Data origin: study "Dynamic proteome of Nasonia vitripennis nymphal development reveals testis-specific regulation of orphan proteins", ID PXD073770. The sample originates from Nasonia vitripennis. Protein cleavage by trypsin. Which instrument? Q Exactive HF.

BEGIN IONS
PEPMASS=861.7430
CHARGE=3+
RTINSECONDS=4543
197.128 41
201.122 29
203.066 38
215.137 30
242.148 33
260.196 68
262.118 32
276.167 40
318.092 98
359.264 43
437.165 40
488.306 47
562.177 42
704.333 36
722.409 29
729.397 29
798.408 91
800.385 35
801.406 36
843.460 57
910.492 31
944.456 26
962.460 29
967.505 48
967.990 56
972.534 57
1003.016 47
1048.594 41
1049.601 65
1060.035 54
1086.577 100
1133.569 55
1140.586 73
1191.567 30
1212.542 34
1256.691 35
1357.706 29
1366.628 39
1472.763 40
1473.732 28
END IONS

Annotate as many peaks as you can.
260.196: y2
359.264: y3
488.306: y4
972.534: y8
1086.577: y9
1256.691: y11
1472.763: y13
1003.016: y18^2
1060.035: y19^2
1133.569: y20^2
203.066: b2
318.092: b3
562.177: b5-NH3
242.148: internal QI
262.118: internal FN

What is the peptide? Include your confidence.
SN(deam)DFNADAFKDTGLNENQIEVIK
Confidence: 0.95
Other contenders: none

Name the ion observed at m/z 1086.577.
m/z 1086.577 is labelled y9, which refers to the last 9 residues (NENQIEVIK), charge 1+.

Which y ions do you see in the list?
y2, y3, y4, y8, y9, y11, y13, y18, y19 and y20.